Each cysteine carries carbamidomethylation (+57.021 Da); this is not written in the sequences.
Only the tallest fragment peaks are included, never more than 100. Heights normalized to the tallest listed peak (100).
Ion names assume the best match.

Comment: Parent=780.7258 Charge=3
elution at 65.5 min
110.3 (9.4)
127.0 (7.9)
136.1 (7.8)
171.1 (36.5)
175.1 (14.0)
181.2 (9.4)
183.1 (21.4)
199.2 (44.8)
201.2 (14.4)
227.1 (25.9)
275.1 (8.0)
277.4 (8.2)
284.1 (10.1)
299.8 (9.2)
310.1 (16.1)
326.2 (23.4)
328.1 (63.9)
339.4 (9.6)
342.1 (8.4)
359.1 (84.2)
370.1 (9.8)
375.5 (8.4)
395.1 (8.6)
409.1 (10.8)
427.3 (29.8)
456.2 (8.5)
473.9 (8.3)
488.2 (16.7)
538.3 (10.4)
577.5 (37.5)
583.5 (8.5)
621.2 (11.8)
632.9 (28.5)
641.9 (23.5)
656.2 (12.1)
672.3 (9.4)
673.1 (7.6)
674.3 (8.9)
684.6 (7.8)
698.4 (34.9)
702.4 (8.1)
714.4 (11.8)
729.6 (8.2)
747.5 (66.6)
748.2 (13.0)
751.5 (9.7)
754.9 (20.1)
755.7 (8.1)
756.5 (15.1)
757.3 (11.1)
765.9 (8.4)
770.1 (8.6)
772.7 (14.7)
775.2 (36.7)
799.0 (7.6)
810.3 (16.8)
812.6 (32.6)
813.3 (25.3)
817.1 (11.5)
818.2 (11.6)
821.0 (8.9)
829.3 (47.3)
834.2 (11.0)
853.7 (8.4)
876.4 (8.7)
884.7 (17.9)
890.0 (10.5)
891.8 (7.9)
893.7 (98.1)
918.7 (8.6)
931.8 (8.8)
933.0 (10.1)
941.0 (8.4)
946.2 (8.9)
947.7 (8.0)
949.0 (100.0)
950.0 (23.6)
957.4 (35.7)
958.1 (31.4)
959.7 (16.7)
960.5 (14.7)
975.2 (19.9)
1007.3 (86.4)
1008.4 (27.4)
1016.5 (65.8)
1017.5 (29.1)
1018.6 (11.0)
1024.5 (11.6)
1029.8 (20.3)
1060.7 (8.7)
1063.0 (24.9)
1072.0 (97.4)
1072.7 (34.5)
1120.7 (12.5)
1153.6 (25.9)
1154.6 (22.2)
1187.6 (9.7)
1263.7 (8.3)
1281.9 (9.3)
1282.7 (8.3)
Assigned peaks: 175.1 -> y1 +R; 359.1 -> y3 +PS; 488.2 -> y4 +E; 698.4 -> y6 +PL; 812.6 -> y8 +GG; 959.7 -> y9 +F; 1016.5 -> y10 +G; 1153.6 -> y11 +H; 577.5 -> y11 2+; 829.3 -> y15 2+; 893.7 -> y16 2+ +E; 957.4 -> y17 2+ +Q; 1007.3 -> y18 2+ +V; 1072.0 -> y19 2+ +E; 747.5 -> y20 3+ +P; 199.2 -> b2 +TP; 328.1 -> b3 +E; 427.3 -> b4 +V; 684.6 -> b6 +QE; 1187.6 -> b10; 181.2 -> b2-H2O; 310.1 -> b3-H2O; 409.1 -> b4-H2O; 538.3 -> b5-NH3; 171.1 -> a2; 136.1 -> imm. Y; 1017.5 -> y10 iso1; 1154.6 -> y11 iso1
Interpretation: TPEVQEVYLQHGFGGPLEPSR
Confidence: very strong, 99%
Modified residues: none; Molecular formula: C105H158N28O33; Monoisotopic mass: 2339.1546 Da; Intensity explained: 50%; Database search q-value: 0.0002; Source protein: BLUF domain-containing protein (KEC54_00355, A0AAX3WHP2); Position in protein: 102-122; Taxon: Methylorubrum extorquens; Precursor neutral mass: 2339.156 Da; Residues the ladder does not order: V7-Q10, P16-L17, P19-S20

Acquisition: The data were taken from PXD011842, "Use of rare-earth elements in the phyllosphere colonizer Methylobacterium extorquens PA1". Organism of origin: Methylorubrum extorquens PA1. Sample details: strain: PA1; material: bacterial cells. Protein cleavage by trypsin. Fragment spectra were generated by HCD and measured on Orbitrap Fusion. Fragment masses are of low resolution, good to about 0.5 m/z.